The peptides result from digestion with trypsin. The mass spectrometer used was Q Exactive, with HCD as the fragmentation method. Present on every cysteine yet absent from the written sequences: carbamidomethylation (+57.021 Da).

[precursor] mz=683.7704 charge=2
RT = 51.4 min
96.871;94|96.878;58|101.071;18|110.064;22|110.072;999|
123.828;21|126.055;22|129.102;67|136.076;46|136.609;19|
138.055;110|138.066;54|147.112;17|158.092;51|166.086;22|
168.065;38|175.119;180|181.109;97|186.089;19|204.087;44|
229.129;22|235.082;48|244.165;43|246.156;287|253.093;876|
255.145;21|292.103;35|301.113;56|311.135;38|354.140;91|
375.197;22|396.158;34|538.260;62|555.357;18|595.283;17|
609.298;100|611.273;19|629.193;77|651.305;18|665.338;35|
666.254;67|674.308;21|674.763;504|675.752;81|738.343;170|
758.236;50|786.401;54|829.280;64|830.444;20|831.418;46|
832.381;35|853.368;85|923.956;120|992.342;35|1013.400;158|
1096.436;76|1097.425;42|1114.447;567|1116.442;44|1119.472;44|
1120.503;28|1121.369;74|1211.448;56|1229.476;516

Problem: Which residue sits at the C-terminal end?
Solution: Arginine, R.

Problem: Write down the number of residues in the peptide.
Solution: Peptide length = 11 residues.

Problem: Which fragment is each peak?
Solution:
- imm. H, 110.072
- imm. Y, 136.076
- y1-NH3, 158.092
- y1, 175.119
- y2-NH3, 229.129
- b2-H2O, 235.082
- y2, 246.156
- b2, 253.093
- b3, 354.140
- y3, 375.197
- y4, 538.260
- y5, 609.298
- b5, 629.193
- prec-H2O^2, 674.763
- y6, 738.343
- b6, 758.236
- b7, 829.280
- y7, 853.368
- b8, 992.342
- y8, 1013.400
- y9-H2O, 1096.436
- y9-NH3, 1097.425
- y9, 1114.447
- y10, 1229.476

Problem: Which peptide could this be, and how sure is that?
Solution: HDTCDEAYEAR
Confidence: almost certain, 99%

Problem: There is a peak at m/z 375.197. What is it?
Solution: That's y3 at m/z 375.197, in other words the last 3 residues (EAR), charge 1+.

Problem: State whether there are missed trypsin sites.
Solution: Zero.

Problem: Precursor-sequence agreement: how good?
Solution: The theoretical value, m/z 683.7700, yields a relative error of +0.5 ppm.